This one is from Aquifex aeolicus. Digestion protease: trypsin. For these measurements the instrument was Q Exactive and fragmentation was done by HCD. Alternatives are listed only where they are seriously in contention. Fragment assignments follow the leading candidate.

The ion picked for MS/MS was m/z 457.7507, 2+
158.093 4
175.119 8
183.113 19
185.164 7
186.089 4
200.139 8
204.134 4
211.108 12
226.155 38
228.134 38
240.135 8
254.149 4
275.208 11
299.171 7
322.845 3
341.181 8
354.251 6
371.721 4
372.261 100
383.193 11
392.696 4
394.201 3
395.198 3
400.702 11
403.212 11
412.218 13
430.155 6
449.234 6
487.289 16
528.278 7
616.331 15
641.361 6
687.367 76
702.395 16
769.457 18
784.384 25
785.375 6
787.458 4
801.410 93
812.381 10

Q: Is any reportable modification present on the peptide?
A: No reportable modification.

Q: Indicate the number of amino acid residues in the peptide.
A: Number of residues: 8.

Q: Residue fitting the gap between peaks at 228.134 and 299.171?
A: Between the peaks lies a gap of 71.037, matching alanine (A), for which the residue mass is 71.037.

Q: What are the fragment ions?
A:
158.093	int NA-CO
186.089	int NA
200.139	a2
211.108	b2-NH3
226.155	int PK
228.134	b2
275.208	y2
299.171	b3
341.181	int DPK
354.251	y3-H2O
372.261	y3
392.696	y7-NH3²⁺
430.155	int NAED
449.234	parent-NH3²⁺
487.289	y4
616.331	y5
687.367	y6
784.384	y7-NH3
801.410	y7

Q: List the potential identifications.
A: INAEDPKK 0.99

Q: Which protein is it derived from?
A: Biotin carboxylase (accC2, O67449), residues 339 to 346 (shared; other genes: 1).